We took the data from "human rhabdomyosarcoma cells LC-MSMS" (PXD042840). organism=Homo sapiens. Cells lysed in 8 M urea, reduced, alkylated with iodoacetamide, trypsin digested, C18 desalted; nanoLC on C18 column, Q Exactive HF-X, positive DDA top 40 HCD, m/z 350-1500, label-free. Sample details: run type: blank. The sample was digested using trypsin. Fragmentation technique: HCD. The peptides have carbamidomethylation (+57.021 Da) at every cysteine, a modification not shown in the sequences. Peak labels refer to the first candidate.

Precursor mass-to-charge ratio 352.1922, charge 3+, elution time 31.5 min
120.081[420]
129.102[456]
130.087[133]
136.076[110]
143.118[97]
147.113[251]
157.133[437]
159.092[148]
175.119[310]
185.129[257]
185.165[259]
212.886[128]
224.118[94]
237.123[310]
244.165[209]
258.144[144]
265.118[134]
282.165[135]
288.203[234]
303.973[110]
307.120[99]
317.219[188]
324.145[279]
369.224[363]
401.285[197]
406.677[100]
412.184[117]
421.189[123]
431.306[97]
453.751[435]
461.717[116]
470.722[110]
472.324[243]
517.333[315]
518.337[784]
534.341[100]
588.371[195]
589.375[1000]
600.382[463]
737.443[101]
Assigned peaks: 159.09 imm. W | 175.12 y1+ | 288.20 y2+ | 369.22 y6++ | 401.29 y3+ | 453.75 y7-NH3++ | 472.32 y4+ | 600.38 y5+ | 737.44 y6+
Possible peptides:
  MWHQALLR (high, 99%)
Modifications: none; Formula: C48H75N15O10S; Matched intensity: 25%; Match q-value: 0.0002; Source protein: Lysosomal protective protein (CTSA, P10619); Protein positions: 313-320; Observed mass: 1053.555 Da; Residues the ladder does not order: M1-W2